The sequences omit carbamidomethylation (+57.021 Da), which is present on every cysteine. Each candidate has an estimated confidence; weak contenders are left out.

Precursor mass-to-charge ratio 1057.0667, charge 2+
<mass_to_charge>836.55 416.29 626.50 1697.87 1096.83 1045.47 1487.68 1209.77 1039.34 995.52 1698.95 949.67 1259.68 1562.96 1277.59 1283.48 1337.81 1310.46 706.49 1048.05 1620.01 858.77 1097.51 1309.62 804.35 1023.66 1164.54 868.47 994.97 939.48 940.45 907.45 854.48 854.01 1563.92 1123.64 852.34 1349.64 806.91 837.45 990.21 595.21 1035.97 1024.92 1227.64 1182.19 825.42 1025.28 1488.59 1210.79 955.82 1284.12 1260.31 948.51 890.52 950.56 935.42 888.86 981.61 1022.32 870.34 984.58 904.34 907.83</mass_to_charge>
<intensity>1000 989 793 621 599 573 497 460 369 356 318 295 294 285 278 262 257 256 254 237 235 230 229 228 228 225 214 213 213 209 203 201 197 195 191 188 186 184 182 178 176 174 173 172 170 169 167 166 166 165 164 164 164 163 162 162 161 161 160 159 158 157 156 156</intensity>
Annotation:
  416.29 y4
  626.50 y6
  836.55 y8
  949.67 y9
  1096.83 y10
  1209.77 y11
  1337.81 y12
  1562.96 y14
  1620.01 y15
  854.01 y16^2
  904.34 b9
  1164.54 b11
  1277.59 b12
  1487.68 b14
  1697.87 b16
  1259.68 b12-H2O
  1048.05 parent-H2O^2
  837.45 y8 13C
  950.56 y9 13C
  1210.79 y11 13C
  1488.59 b14 13C
  1563.92 y14 13C
  1698.95 b16 13C
Candidate: FSTASGPQQLM[Oxidation]LPLPLPATK - 99%
Mods: oxidation on M11; Molecular formula: C96H157N23O28S; Bond coverage: 10 of 19; Protein: AP-2 complex subunit alpha (AB1Y20_018415, A0AB34JRK4); Measured neutral mass: 2112.119 Da; Order not shown by the fragments: F1-A4, P7-Q8, P13-L14, P15-L16, P17-K20

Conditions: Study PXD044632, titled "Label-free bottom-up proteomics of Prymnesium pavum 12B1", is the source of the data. The sample is from Prymnesium parvum. Experimental condition: strain: 12B1; material: lyophilized cell pellet; extract: tryptic peptides (urea/SDS lysate). Digested with trypsin. Note that the data were acquired on Orbitrap Fusion with CID fragmentation. MS2 resolution: low (0.5 m/z tolerance).